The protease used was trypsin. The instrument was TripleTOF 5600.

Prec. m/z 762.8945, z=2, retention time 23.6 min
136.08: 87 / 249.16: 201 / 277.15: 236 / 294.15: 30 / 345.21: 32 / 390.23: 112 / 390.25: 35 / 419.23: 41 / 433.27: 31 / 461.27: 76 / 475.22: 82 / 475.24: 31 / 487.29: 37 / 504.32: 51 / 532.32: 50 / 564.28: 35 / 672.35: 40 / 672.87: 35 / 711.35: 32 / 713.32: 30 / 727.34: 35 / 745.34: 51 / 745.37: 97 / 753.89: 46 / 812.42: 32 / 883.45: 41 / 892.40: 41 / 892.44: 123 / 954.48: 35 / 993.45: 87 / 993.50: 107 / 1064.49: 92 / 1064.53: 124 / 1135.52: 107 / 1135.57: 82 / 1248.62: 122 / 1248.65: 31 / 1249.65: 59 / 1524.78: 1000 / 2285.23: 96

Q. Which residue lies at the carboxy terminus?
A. It is tyrosine (Y).

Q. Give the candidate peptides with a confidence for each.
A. YLLAATFGNVHGVY, near certain, 99%

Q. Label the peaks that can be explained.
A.
imm. Y: 136.08
a(2): 249.16
b(2): 277.15
b(3): 390.23
b(4): 461.27
y(4): 475.22
a(5): 504.32
b(5): 532.32
b(13)++: 672.35
y(7): 745.37
precursor-H2O++: 753.89
y(8): 892.44
y(10): 1064.53
y(11): 1135.57
y(12): 1248.65
precursor: 1524.78

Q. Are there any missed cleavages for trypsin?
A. None present.

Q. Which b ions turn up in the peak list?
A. b2, b3, b4, b5 and b13.

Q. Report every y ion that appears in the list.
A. y4, y7, y8, y10, y11 and y12.